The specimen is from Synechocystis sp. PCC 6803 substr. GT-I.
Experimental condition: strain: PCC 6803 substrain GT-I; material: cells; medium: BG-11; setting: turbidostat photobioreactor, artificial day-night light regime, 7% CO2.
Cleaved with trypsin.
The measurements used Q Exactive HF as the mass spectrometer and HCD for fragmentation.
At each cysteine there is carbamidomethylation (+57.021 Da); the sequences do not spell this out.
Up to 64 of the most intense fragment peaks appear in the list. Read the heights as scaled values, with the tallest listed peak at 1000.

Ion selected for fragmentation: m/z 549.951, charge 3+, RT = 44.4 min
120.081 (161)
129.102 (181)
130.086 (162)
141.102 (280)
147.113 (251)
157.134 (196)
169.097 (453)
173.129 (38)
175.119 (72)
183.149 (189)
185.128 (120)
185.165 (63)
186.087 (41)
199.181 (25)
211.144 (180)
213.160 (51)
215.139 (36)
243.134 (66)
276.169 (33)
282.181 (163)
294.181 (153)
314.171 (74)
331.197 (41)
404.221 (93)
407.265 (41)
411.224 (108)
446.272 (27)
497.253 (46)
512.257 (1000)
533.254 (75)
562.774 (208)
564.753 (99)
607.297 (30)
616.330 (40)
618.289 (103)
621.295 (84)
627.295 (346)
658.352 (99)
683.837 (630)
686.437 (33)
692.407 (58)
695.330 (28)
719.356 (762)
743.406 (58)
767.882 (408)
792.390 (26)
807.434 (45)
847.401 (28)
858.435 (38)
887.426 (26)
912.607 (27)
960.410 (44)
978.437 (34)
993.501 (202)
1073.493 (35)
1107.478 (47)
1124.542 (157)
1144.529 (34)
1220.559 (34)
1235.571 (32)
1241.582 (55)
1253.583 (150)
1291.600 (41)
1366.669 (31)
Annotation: 147.11 y1 | 294.18 y2 | 407.27 y3 | 692.41 y5 | 807.43 y6 | 404.22 y6++ | 993.50 y8 | 497.25 y8++ | 1124.54 y9 | 562.77 y9++ | 1253.58 y10 | 627.30 y10++ | 1366.67 y11 | 683.84 y11++ | 719.36 y12++ | 767.88 y13++ | 512.26 y13+++ | 211.14 b2 | 282.18 b3 | 1241.58 b11 | 621.30 b11++ | 129.10 y1-H2O | 130.09 y1-NH3 | 276.17 y2-H2O | 1235.57 y10-H2O | 618.29 y10-H2O++ | 183.15 a2 | 141.10 internal PA-CO | 157.13 internal AI-CO | 169.10 internal PA | 185.13 internal AI | 215.14 internal IE-CO | 243.13 internal IE | 314.17 internal AIE | 411.22 internal PAIE | 120.08 imm(F)
Potential peptides: {"LPAIEMGEDRELFK": "almost certain, 99%"}
PTMs: none
Theoretical neutral mass: 1646.8338 Da
Intensity explained: 85%
Backbone bonds with an ion: 11 of 13
Taxon: Synechocystis sp.